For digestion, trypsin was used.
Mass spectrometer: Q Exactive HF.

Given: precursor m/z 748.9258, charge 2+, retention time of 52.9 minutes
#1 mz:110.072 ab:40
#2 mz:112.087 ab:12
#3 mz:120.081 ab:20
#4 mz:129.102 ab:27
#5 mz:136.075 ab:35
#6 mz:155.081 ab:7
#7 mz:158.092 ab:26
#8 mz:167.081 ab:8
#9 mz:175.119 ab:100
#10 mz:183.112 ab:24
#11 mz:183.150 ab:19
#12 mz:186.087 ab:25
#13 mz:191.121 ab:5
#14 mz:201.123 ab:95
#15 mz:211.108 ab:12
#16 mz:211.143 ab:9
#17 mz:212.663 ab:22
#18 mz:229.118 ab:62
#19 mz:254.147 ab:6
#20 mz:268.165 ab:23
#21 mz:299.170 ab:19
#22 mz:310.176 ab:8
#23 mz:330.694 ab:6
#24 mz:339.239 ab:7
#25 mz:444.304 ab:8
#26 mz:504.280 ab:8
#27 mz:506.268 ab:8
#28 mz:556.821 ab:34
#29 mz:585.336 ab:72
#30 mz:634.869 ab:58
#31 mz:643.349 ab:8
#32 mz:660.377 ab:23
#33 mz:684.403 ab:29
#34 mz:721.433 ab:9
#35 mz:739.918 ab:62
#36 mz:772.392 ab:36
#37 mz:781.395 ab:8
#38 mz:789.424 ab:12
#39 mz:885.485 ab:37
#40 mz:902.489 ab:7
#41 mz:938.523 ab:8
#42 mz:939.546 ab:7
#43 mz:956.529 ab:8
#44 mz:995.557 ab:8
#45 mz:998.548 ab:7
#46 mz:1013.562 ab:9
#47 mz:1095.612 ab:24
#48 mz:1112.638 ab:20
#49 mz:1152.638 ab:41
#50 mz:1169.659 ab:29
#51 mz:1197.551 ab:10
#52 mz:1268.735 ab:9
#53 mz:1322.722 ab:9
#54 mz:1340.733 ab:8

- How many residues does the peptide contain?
  The peptide has 13 residues.

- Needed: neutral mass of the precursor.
  Using (m/z − 1.00728) × 2, the mass is 1495.837 Da.

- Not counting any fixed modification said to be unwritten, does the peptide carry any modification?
  The answer is no.

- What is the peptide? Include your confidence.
  EVVGPLIESEIRR
Conf.: confident, 99%

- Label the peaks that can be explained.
  175.119 -> y1 | 444.304 -> y3 | 660.377 -> y5 | 789.424 -> y6 | 1112.638 -> y9 | 556.821 -> y9^2 | 1169.659 -> y10 | 585.336 -> y10^2 | 1268.735 -> y11 | 634.869 -> y11^2 | 684.403 -> y12^2 | 229.118 -> b2 | 1322.722 -> b12 | 158.092 -> y1-NH3 | 643.349 -> y5-NH3 | 772.392 -> y6-NH3 | 885.485 -> y7-NH3 | 998.548 -> y8-NH3 | 1095.612 -> y9-NH3 | 1152.638 -> y10-NH3 | 211.108 -> b2-H2O | 310.176 -> b3-H2O | 201.123 -> a2 | 739.918 -> precursor-H2O^2 | 155.081 -> int GP | 183.150 -> int PL-CO | 211.143 -> int PL | 254.147 -> int VGP | 268.165 -> int GPL | 112.087 -> Imm-R-NH3